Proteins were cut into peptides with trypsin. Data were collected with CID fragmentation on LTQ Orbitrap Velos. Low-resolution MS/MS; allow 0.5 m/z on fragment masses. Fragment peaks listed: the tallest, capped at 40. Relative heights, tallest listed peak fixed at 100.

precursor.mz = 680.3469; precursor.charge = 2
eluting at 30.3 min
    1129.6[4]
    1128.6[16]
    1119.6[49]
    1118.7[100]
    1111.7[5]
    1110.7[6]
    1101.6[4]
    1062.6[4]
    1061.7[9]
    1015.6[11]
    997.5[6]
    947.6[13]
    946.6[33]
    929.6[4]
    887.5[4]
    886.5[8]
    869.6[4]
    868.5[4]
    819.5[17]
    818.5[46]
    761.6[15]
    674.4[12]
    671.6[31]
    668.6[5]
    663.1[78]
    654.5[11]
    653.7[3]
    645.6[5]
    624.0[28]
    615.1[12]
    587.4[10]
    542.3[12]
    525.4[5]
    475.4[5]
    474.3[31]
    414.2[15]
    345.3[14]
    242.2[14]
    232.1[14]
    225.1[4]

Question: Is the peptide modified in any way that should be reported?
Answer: No, there is none to report.

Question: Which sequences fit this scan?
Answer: LQGDQGSSIEIGR
Match confidence: 99%
Other contenders: n/a

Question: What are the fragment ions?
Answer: b2-NH3 at 225.1, y2 at 232.1, b2 at 242.2, y3 at 345.3, b4 at 414.2, y4 at 474.3, y4 M+1 at 475.4, b5-NH3 at 525.4, b5 at 542.3, y5 at 587.4, y12-H2O++ at 615.1, y12++ at 624.0, prec-H2O++ at 671.6, y6 at 674.4, y7 at 761.6, y8 at 818.5, y8 M+1 at 819.5, b9-H2O at 868.5, b9-NH3 at 869.6, b9 at 886.5, b9 M+1 at 887.5, y9-NH3 at 929.6, y9 at 946.6, y9 M+1 at 947.6, b10-H2O at 997.5, b10 at 1015.6, y10 at 1061.7, y10 M+1 at 1062.6, y11-NH3 at 1101.6, b11-H2O at 1110.7, y11 at 1118.7, y11 M+1 at 1119.6, b11 at 1128.6, b11 M+1 at 1129.6

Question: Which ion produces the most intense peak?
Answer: For m/z 1118.7, the assignment is y11: the last 11 residues (GDQGSSIEIGR), charge 1+.